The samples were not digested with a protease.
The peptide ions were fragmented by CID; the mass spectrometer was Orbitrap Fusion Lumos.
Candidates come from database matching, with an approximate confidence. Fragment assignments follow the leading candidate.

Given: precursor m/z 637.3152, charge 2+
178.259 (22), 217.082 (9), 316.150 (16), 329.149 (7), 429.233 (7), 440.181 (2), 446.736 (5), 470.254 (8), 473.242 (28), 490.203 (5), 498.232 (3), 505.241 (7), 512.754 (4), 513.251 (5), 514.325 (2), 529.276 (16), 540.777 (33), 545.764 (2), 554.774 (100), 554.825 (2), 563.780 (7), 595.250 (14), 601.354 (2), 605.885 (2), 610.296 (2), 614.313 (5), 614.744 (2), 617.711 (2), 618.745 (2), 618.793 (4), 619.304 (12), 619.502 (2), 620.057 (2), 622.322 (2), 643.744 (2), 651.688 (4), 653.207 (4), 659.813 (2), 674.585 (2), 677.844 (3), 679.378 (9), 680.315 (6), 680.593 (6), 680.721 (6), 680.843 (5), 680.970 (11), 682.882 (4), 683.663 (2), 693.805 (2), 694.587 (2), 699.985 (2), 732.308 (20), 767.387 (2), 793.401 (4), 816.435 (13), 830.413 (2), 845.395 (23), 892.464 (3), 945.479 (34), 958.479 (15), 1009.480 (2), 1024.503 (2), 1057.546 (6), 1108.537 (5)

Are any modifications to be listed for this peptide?
Negative.

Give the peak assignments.
y2 at 329.149, y4 at 595.250, y5 at 732.308, y6 at 845.395, y7 at 958.479, y8 at 1057.546, y8^2 at 529.276, b2 at 217.082, b3 at 316.150, b4 at 429.233, b6 at 679.378, b7 at 816.435, b8 at 945.479, b8^2 at 473.242, b9 at 1108.537, b9^2 at 554.774, y3-18 at 440.181, b9-18^2 at 545.764

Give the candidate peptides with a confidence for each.
SEVILHHEYF
Chance of being right: 99%
Competing matches: none

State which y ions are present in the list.
y2, y4, y5, y6, y7 and y8.

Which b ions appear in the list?
b2, b3, b4, b6, b7, b8 and b9.